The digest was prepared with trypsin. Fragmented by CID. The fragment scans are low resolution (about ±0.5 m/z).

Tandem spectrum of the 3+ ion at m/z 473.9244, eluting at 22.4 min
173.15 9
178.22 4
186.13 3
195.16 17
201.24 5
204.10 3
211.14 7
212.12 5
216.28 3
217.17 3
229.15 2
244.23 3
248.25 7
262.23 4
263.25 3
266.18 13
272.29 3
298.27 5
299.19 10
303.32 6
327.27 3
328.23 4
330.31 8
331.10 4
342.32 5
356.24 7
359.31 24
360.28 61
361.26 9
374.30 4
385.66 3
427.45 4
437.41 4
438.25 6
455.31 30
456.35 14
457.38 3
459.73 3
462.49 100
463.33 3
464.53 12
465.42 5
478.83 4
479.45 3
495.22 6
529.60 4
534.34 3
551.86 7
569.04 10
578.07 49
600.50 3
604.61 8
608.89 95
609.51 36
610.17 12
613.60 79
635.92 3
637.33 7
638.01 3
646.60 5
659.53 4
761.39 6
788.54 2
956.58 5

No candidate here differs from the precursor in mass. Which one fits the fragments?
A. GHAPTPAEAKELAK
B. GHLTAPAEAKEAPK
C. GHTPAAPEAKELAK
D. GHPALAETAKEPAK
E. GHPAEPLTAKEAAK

Answer: A
Counting the matched b and y ions gives 14 for A, 4 for B, 11 for C, 5 for D and 7 for E.

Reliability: very high
Fragment assignments: y12++ at 613.60; y11++ at 578.07; y13+++ at 455.31; b2 at 195.16; b3 at 266.18; y11-H2O++ at 569.04; b4-H2O++ at 173.15; y6++ at 330.31; y12-H2O++ at 604.61; b3-H2O at 248.25; b8 at 761.39; y9 at 956.58; y9++ at 478.83; y6 at 659.53; y7 at 788.54